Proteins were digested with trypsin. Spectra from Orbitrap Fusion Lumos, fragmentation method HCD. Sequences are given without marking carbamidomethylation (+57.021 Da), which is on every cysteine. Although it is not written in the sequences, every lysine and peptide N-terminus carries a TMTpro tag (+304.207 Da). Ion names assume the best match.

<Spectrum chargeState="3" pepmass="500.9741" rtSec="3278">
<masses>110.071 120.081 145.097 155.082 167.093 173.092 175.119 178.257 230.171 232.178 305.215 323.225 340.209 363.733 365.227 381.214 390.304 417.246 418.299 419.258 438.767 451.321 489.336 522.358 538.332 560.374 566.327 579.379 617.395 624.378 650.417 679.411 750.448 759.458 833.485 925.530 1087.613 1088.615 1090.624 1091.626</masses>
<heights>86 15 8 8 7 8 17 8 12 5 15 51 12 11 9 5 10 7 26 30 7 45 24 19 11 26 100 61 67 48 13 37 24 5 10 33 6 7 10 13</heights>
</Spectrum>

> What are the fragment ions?
120.081 imm. F, 305.215 intact tag, 419.258 b1, 451.321 y1, 522.358 y2, 538.332 a2, 566.327 b2, 579.379 y3, 650.417 y4, 679.411 b3, 750.448 b4, 833.485 b5-H2O

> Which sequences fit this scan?
NFLATAGAK (99%)